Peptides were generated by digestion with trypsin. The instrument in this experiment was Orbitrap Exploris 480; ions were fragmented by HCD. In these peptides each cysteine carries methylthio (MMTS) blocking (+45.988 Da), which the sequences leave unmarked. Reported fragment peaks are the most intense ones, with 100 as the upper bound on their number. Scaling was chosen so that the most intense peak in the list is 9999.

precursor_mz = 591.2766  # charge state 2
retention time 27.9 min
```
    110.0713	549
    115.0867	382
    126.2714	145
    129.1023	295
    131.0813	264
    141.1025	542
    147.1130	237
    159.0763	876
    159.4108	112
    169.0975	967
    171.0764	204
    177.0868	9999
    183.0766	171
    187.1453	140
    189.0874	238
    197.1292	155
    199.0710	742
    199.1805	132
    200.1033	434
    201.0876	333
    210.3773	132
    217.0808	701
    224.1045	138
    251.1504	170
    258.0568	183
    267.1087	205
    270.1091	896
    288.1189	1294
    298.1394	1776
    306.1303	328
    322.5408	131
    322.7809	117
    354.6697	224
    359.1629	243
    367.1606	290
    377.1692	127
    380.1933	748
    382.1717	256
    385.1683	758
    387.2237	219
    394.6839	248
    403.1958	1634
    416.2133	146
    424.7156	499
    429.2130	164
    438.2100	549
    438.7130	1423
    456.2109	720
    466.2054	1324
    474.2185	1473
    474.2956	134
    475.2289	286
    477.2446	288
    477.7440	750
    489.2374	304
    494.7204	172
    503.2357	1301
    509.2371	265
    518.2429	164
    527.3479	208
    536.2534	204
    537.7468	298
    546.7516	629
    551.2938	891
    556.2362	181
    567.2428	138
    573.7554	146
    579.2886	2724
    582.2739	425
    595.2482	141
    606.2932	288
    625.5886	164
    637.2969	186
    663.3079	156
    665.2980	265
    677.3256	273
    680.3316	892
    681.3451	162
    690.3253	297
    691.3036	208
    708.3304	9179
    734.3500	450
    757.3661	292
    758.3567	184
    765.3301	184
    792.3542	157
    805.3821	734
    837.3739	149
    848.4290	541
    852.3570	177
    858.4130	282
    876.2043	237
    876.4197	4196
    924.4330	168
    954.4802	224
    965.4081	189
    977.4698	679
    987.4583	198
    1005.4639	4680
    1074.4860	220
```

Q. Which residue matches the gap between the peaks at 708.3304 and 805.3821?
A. Here the gap is 97.0517, a match for proline (P) with its residue mass of 97.0528.

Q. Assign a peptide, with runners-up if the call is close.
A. AQEHLEPAESA 99%

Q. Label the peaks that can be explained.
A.
110.0713: imm H
141.1025: internal PA-CO
159.0763: y2-H2O+
169.0975: internal PA
177.0868: y2+
183.0766: b2-NH3+
189.0874: internal ES-CO
199.0710: internal ES-H2O
200.1033: b2+
201.0876: internal AE
217.0808: internal ES
251.1504: internal HL
267.1087: internal EH
288.1189: y3-H2O+
298.1394: internal EPA
306.1303: y3+
354.6697: b6++
377.1692: y4+
380.1933: internal EHL
394.6839: b7-NH3++
403.1958: b7++
438.2100: a4+
438.7130: b8++
456.2109: y5-H2O+
466.2054: b4+
474.2185: y5+
477.2446: internal HLEP
494.7204: b9-NH3++
503.2357: b9++
509.2371: internal EHLE
537.7468: b10-H2O++
546.7516: b10++
551.2938: a5+
579.2886: b5+
582.2739: precursor-H2O++
680.3316: a6+
690.3253: b6-H2O+
691.3036: b6-NH3+
708.3304: b6+
805.3821: b7+
848.4290: a8+
858.4130: b8-H2O+
876.4197: b8+
977.4698: a9+
987.4583: b9-H2O+
1005.4639: b9+
1074.4860: b10-H2O+

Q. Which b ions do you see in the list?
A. b2, b4, b5, b6, b7, b8, b9 and b10.

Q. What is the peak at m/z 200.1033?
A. It is b2+ at m/z 200.1033: the first 2 residues (AQ), charge 1+.

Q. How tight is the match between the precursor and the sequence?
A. Calculation gives m/z 591.2753, hence an error of +2.2 ppm.